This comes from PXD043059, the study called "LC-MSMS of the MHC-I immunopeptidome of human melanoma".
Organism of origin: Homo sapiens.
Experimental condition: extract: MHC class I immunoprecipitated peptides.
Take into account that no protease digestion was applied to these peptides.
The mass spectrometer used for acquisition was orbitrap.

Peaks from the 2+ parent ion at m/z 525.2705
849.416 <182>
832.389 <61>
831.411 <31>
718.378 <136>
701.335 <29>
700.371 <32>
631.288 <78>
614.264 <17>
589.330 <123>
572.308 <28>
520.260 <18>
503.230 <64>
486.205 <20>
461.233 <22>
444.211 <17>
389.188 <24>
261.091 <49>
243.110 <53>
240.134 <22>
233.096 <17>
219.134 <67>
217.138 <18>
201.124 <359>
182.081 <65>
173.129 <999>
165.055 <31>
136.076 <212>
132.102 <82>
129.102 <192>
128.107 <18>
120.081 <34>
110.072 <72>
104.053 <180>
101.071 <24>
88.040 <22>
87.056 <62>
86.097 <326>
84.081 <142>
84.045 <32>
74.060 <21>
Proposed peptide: SLMEKNQSL
Assignment confidence: 99%
Other candidates: none found
PTMs: none; Elemental formula: C43H76N12O16S; Calculated mass: 1048.5223 Da; Matched intensity: 77%; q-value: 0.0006; Neutral mass: 1048.526 Da
Fragment matches: {"84.045": "E-H2O immonium", "84.081": "K-NH3 immonium", "86.097": "L/I immonium", "87.056": "N immonium", "101.071": "Q immonium", "104.053": "M immonium", "132.102": "y1", "173.129": "a2", "201.124": "b2", "219.134": "y2", "233.096": "int. ME-CO", "243.110": "int. NQ", "261.091": "int. ME", "389.188": "int. MEK", "444.211": "y4-NH3", "461.233": "y4", "503.230": "int. MEKN", "572.308": "y5-NH3", "589.330": "y5", "718.378": "y6", "831.411": "b7", "832.389": "y7-NH3", "849.416": "y7"}